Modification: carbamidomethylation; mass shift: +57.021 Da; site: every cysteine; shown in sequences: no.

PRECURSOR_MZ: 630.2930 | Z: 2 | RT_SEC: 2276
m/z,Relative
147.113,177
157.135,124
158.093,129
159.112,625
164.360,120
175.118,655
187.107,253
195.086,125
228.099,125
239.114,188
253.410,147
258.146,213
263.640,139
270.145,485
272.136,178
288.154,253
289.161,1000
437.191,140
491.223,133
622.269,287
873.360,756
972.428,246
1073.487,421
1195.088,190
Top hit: SVTVNHMSDNR
Posterior probability: 0.99
Formula: C49H82N18O19S | Precursor mass error: -0.8 ppm | Intensity explained: 66% | Protein match: Bridge-like lipid transfer protein family member 3B (BLTP3B, A0JNW5) | Location: 922-932 | Neutral mass: 1258.571 Da
Matched peaks: 289.16 -> y2 | 873.36 -> y7 | 175.12 -> y1 | 159.11 -> a2 | 270.15 -> b3-H2O | 187.11 -> b2 | 288.15 -> b3 | 972.43 -> y8 | 272.14 -> y2-NH3 | 491.22 -> y4 | 158.09 -> y1-NH3

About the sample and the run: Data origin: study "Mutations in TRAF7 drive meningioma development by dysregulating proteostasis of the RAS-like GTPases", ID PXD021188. The analysed material came from Homo sapiens. Tryptic digests of meningeal cells; about 3 µg peptides on an Ultimate 3000 RSLCnano with in-house C18 column and 140 min gradient, coupled to a Q Exactive HF; data-dependent top-16 acquisition, positive mode, HCD. The peptides come from proteins digested with trypsin. The instrument was Q Exactive HF.